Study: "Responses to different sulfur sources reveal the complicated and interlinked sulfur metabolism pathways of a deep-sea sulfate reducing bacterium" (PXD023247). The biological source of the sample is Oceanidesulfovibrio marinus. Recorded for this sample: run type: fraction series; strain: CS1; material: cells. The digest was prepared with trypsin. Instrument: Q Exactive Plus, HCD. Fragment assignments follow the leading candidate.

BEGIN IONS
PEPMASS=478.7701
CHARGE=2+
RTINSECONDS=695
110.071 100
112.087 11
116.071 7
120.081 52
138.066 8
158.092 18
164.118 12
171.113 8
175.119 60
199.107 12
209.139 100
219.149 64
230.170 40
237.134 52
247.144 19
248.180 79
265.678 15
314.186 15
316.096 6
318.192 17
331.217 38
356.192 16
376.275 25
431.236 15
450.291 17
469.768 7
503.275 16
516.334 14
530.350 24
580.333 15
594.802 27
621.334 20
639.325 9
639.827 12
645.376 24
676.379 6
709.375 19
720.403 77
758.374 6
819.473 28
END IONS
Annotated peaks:
m/z 110.071: imm H
m/z 112.087: imm R-NH3
m/z 120.081: imm F
m/z 158.092: y1-NH3
m/z 171.113: TP-CO internal
m/z 175.119: y1
m/z 199.107: TP internal
m/z 209.139: a2
m/z 219.149: VF-CO internal
m/z 237.134: b2
m/z 247.144: VF internal
m/z 318.192: b3-H2O
m/z 356.192: y3-NH3
m/z 469.768: prec-H2O++
m/z 621.334: y5
m/z 720.403: y6
m/z 819.473: y7
Likeliest peptide: HVVFTPTR, almost certain
PTMs: none
Calculated monoisotopic mass: 955.5240 Da
Share of listed intensity explained: 59%
Bond coverage: 4 of 7
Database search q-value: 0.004
Protein match: DNA-binding protein (DQK91_02455, A0A6P1ZLI1)
Residues: 101-108
Taxon: Oceanidesulfovibrio marinus